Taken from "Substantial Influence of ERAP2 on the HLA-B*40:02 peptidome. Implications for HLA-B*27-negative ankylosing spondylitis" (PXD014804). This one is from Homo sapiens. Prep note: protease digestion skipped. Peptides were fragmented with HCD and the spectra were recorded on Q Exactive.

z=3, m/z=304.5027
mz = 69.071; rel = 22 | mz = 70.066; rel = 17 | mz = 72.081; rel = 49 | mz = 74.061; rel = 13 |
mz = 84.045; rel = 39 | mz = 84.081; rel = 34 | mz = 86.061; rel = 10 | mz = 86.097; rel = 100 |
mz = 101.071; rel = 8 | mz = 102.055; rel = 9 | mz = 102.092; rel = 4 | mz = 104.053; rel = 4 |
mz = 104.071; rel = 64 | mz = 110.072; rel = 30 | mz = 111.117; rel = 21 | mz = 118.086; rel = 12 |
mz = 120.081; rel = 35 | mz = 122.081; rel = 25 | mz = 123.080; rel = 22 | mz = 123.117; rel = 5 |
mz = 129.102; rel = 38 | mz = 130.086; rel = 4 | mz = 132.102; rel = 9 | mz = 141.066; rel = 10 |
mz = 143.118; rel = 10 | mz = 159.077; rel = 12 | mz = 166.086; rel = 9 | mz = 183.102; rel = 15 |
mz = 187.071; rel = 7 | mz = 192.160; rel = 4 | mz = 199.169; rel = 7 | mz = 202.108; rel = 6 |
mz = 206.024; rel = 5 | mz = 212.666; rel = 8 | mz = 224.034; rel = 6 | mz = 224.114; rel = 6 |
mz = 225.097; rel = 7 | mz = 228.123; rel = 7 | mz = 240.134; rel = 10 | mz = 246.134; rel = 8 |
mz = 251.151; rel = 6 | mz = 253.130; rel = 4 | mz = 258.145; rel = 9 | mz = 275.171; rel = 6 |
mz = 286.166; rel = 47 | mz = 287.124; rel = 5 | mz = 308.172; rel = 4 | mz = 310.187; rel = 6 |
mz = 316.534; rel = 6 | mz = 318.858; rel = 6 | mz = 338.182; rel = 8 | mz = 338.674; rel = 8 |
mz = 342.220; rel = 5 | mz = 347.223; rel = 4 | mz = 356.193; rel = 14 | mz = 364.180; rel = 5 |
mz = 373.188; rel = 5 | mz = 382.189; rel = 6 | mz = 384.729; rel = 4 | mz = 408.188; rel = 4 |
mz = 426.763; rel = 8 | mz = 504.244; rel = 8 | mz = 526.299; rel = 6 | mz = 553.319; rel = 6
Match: KEQGIHSL
Conf.: 98%
Not ruled out: none close
Chemical formula: C39H66N12O13; Mass error: -1.1 ppm; Matched intensity: 33%; Cleavages seen: 4 of 7; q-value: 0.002; Protein's organism: Homo sapiens; Residues the ladder does not order: K1-E2, G4-I5, H6-S7
Interpreted peaks: 84.045 [immonium E-18] | 84.081 [immonium K-17] | 86.097 [immonium L/I] | 101.071 [immonium Q] | 102.055 [immonium E] | 110.072 [immonium H] | 132.102 [y1] | 240.134 [b2-18] | 258.145 [b2] | 308.172 [int. GIH] | 338.182 [y3-18] | 338.674 [b6-17^2+] | 356.193 [y3] | 382.189 [b7-17^2+] | 526.299 [y5]